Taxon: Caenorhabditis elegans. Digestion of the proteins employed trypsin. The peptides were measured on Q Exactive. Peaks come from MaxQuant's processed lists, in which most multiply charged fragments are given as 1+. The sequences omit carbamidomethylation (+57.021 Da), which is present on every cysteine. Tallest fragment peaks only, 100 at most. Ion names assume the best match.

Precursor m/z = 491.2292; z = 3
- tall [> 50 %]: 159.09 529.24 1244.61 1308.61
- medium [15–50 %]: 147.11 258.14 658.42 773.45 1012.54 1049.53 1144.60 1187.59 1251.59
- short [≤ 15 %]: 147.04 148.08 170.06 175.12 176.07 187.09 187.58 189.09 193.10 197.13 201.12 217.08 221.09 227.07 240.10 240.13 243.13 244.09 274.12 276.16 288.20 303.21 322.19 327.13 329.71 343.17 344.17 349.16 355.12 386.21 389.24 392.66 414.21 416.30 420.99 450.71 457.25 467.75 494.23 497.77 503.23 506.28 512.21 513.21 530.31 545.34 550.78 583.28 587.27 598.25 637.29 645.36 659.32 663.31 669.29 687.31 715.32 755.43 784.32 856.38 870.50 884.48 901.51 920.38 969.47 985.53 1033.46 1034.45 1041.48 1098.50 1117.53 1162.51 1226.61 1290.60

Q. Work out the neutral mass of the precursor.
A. A neutral mass of 1470.666 Da follows from (m/z − 1.00728) × 3.

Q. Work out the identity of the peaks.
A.
| m/z | ion |
|---|---|
| 147.11 | y1 |
| 276.16 | y2 |
| 389.24 | y3 |
| 467.75 | y7^2 |
| 1049.53 | y8 |
| 1251.59 | y10 |
| 1308.61 | y11 |
| 221.09 | b2 |
| 258.14 | y2-18 |
| 870.50 | y7-64 |
| 985.53 | y8-64 |
| 1187.59 | y10-64 |
| 1244.61 | y11-64 |
| 1290.60 | y11-18 |
| 193.10 | a2 |

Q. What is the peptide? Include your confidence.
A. YGSDDRLM[Oxidation]ELEK
Match probability: 99%
Lower-ranked matches: none in contention